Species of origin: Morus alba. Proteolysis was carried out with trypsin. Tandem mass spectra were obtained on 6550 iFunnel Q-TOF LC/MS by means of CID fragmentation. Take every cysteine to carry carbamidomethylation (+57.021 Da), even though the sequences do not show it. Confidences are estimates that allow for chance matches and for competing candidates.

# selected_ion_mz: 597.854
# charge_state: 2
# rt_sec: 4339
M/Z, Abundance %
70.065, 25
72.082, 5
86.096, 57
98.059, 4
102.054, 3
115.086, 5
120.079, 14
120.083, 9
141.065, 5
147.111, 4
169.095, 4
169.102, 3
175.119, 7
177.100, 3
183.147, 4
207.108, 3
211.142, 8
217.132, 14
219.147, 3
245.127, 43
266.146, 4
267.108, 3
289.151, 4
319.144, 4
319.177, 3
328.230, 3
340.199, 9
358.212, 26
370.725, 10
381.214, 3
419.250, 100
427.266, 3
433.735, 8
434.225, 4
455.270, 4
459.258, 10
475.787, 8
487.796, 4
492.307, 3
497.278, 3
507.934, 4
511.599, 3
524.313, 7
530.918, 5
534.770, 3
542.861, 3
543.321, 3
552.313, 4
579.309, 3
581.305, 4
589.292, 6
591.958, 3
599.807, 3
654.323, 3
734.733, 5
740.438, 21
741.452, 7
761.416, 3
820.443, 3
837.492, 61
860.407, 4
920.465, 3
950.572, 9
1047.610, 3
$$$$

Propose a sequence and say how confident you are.
FPLPPAIINGR [firm]

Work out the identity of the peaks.
* 70.065 = imm. P
* 86.096 = imm. L/I
* 120.079 = imm. F
* 169.095 = internal PA
* 175.119 = y1
* 183.147 = internal PL-CO
* 211.142 = internal PL
* 217.132 = a2
* 245.127 = b2
* 340.199 = b3-H2O
* 358.212 = b3
* 370.725 = y7++
* 419.250 = y8++
* 427.266 = a4
* 455.270 = b4
* 459.258 = y4
* 475.787 = y9++
* 524.313 = y10++
* 552.313 = b5
* 740.438 = y7
* 837.492 = y8
* 950.572 = y9

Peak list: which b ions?
b2, b3, b4 and b5.

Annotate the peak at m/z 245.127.
Peak at m/z 245.127, assigned b2: the first 2 residues (FP), charge 1+.